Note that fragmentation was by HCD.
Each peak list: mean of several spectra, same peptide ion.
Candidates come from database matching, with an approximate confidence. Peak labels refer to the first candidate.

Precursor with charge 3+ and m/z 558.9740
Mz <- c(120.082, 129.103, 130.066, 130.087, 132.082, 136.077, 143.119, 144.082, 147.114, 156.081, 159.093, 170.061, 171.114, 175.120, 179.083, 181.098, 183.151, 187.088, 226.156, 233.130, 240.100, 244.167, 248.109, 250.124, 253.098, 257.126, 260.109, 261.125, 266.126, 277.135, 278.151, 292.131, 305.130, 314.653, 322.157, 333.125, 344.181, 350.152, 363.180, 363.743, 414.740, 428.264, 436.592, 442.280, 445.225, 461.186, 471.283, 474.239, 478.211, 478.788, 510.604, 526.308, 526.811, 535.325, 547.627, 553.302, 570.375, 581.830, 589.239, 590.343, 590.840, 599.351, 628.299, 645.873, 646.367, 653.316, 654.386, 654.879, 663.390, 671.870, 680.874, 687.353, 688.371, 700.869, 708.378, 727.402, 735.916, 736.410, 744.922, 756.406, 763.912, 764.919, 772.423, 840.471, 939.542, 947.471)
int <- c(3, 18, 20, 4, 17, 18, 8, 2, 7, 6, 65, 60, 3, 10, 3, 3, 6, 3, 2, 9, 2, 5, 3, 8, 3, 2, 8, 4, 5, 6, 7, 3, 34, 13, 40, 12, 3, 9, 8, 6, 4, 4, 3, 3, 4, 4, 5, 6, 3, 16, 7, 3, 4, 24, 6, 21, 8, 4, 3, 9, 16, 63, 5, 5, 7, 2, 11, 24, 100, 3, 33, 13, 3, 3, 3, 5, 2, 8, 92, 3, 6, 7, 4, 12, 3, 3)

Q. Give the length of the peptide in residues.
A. It contains 13 residues.

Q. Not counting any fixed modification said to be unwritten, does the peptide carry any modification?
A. No.

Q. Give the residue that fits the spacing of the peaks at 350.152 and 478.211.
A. The gap comes to 128.059. The residue that fits is glutamine (Q), residue mass 128.059.

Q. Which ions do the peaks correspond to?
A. 147.11: y1+ +K; 570.38: y5+; 363.74: y6++ +R; 428.26: y7++ +E; 478.79: y8++ +T; 535.33: y9++ +L; 663.39: y11++ +QQ; 744.92: y12++ +Y; 350.15: b2+ +WY; 478.21: b3+ +Q; 129.10: y1-H2O+; 130.09: y1-NH3+; 939.54: y8-NH3+; 654.39: y11-H2O++; 654.88: y11-NH3++; 735.92: y12-H2O++; 736.41: y12-NH3++; 461.19: b3-NH3+; 589.24: b4-NH3+; 322.16: a2+; 553.30: parent-NH3+++; 143.12: internal-AV-CO; 171.11: internal-AV; 257.13: internal-QQ; 292.13: internal-YQ; 344.18: internal-LTE; 136.08: immonium Y; 159.09: immonium W

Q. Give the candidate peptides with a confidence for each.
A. WYQQLTERPAVRK [confident, 99%]